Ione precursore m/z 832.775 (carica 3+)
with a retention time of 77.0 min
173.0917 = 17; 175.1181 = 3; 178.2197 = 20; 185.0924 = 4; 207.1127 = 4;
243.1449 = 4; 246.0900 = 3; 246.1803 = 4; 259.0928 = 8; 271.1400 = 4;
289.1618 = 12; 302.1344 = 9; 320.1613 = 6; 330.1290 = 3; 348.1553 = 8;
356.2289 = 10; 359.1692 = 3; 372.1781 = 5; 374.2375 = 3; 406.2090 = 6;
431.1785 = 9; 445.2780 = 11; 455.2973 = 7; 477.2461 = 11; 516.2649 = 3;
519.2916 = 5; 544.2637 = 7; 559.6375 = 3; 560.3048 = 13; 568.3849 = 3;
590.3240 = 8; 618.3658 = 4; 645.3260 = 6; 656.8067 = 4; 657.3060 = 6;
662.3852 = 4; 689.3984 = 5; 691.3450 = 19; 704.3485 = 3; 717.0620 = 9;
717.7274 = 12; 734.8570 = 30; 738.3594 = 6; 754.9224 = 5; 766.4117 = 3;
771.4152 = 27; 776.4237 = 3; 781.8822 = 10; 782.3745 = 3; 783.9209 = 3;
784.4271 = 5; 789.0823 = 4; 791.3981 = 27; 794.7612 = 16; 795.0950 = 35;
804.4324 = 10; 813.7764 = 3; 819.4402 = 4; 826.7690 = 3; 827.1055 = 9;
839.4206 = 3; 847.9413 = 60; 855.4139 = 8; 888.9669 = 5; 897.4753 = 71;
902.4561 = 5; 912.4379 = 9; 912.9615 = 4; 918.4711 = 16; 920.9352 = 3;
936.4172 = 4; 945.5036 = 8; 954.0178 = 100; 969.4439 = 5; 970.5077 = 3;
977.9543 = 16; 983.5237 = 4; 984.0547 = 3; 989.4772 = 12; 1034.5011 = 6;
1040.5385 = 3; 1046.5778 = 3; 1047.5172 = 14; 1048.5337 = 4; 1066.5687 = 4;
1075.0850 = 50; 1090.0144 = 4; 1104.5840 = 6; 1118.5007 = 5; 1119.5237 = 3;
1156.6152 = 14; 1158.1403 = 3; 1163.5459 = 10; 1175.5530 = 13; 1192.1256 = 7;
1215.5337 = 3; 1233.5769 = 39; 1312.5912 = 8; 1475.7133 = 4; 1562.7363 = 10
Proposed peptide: [Acetyl]-AAYK[GG]LVLIRHGESAWNLENR
Reliability: 99%
Runners-up: -
Modifications: acetylation on the N-terminus and a diglycine remnant of ubiquitin on K4
Chemical formula: C111H174N34O32
Share of listed intensity explained: 58%
Bonds covered: 16 of 19
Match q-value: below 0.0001
Organism: Homo sapiens
Residues whose order the peaks leave open: G11-E12, A14-W15, L17-E18
Peak assignments:
m/z 175.1181: y1+
m/z 185.0924: b2+
m/z 289.1618: y2+
m/z 320.1613: a3+
m/z 348.1553: b3+
m/z 356.2289: internal K[GG]L
m/z 406.2090: internal YK[GG]
m/z 455.2973: internal K[GG]LV
m/z 477.2461: internal AYK[GG]
m/z 519.2916: internal YK[GG]L
m/z 568.3849: internal K[GG]LVL
m/z 618.3658: internal YK[GG]LV
m/z 645.3260: y5+
m/z 656.8067: y11++
m/z 657.3060: y11++ isotope
m/z 717.0620: y17+++
m/z 734.8570: y12++
m/z 771.4152: y18+++
m/z 784.4271: b6-H2O+
m/z 791.3981: y13++
m/z 795.0950: y19+++
m/z 826.7690: parent-H2O+++
m/z 827.1055: parent-NH3+++
m/z 839.4206: y14-NH3++
m/z 847.9413: y14++
m/z 888.9669: y15-NH3++
m/z 897.4753: y15++
m/z 902.4561: y7+
m/z 945.5036: y16-NH3++
m/z 954.0178: y16++
m/z 983.5237: b16++
m/z 989.4772: y8+
m/z 1066.5687: y17-NH3++
m/z 1075.0850: y17++
m/z 1104.5840: b18++
m/z 1156.6152: y18++
m/z 1175.5530: y10+
m/z 1192.1256: y19++
m/z 1312.5912: y11+

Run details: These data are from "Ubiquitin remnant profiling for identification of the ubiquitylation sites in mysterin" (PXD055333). Organism(s): Homo sapiens. Experimental condition: strain: HEK293T; material: cells; genotype: mysterin ATPase mutant (K2426A/K2775A) overexpression; extract: K-ε-GG ubiquitin remnant peptide enrichment. Protease used: trypsin. For these measurements the instrument was Orbitrap Fusion Lumos and fragmentation was done by HCD.